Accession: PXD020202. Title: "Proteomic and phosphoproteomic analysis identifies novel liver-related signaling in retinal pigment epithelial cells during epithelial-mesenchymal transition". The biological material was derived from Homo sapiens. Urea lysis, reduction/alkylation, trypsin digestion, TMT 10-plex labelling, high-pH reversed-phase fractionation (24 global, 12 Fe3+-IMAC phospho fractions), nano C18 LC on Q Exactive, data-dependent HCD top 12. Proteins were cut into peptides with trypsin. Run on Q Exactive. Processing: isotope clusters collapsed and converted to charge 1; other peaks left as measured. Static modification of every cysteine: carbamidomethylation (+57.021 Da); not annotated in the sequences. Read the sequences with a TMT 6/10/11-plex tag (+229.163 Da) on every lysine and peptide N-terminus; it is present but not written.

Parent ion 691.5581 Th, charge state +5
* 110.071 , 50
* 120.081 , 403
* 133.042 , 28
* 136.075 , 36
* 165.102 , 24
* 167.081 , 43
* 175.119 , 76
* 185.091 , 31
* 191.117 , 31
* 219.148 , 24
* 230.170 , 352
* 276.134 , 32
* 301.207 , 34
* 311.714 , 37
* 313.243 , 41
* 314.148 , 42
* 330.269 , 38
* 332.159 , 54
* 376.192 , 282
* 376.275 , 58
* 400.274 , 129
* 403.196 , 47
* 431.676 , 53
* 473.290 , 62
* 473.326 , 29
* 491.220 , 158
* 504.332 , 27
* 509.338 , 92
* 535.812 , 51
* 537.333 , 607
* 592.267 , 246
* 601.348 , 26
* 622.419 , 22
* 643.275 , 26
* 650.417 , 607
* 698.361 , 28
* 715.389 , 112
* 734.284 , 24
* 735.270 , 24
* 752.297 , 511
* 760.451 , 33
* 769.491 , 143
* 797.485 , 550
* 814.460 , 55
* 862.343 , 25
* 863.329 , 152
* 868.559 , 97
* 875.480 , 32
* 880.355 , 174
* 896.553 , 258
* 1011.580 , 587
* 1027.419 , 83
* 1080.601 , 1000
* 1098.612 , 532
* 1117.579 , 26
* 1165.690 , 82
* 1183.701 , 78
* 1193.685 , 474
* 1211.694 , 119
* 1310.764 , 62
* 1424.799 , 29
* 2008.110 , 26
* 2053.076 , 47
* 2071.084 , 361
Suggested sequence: AVHLFVDSLVNQDKPSFAFQCTDSNR (prob. 99%)
Modifications: only the fixed ones | Molecular formula: C147[13C]8H239N39[15N]2O46S | Mass error: -0.3 ppm | Matched intensity: 89% | Cleavages seen: 18 of 25 | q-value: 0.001 | Protein: Endothelial lipase (LIPG, Q9Y5X9) | Measured neutral mass: 3452.754 Da | Residues the ladder does not order: Q12-A18, S24-N25
Assigned peaks:
y1 175.119
y3 376.192
y4 491.220
y5 592.267
y6 752.297
y7 880.355
y8 1027.419
b1 301.207
b2 400.274
b3 537.333
b4 650.417
b5 797.485
b6 896.553
b7 1011.580
b8 1098.612
b9 1211.694
b10 1310.764
b11 1424.799
y6-H2O 734.284
y6-NH3 735.270
y7-H2O 862.343
y7-NH3 863.329
y7-H2O^2 431.676
b8-H2O 1080.601
b9-H2O 1193.685
b14-NH3 2008.110
a3 509.338
a4 622.419
a5 769.491
a6 868.559
a9 1183.701
int. PS-H2O 167.081
int. PS 185.091
int. FQ 276.134
int. PSF-H2O 314.148
int. PSF 332.159
int. PSFA 403.196
int. DK 473.290
int. QDK 601.348
int. NQDK 715.389
imm H 110.071
imm F 120.081
imm C(cam) 133.042
intact tag 230.170